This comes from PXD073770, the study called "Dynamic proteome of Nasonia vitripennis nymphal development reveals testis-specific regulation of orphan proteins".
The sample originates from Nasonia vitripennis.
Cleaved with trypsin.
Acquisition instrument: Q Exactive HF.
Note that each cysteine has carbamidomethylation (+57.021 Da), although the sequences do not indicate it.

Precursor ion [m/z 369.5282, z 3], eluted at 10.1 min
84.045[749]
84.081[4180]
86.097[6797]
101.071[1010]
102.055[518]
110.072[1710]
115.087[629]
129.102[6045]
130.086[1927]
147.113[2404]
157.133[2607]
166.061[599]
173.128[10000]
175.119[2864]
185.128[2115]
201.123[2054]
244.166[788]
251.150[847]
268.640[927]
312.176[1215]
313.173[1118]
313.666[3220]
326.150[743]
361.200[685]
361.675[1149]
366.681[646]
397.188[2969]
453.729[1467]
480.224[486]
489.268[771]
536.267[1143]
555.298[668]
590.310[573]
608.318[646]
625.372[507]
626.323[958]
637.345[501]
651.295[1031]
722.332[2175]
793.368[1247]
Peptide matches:
  TVLAADSHHR - 0.99
Modifications: none
Monoisotopic mass: 1105.5629 Da
Matched intensity: 56%
Organism: Nasonia vitripennis
Measured neutral mass: 1105.563 Da
Residues the ladder does not order: T1-V2, S7-H8
Peak assignments:
84.045[749] = ?
84.081[4180] = ?
86.097[6797] = imm. L/I
101.071[1010] = ?
102.055[518] = ?
110.072[1710] = imm. H
115.087[629] = ?
129.102[6045] = ?
130.086[1927] = ?
147.113[2404] = ?
157.133[2607] = internal LA-CO
166.061[599] = ?
173.128[10000] = a2
175.119[2864] = y1
185.128[2115] = internal LA
201.123[2054] = b2
244.166[788] = ?
251.150[847] = ?
268.640[927] = y4 2+
312.176[1215] = y2
313.173[1118] = ?
313.666[3220] = ?
326.150[743] = y5 2+
361.200[685] = ?
361.675[1149] = ?
366.681[646] = ?
397.188[2969] = y7 2+
453.729[1467] = y8 2+
480.224[486] = ?
489.268[771] = ?
536.267[1143] = y4
555.298[668] = ?
590.310[573] = ?
608.318[646] = ?
625.372[507] = ?
626.323[958] = ?
637.345[501] = ?
651.295[1031] = y5
722.332[2175] = y6
793.368[1247] = y7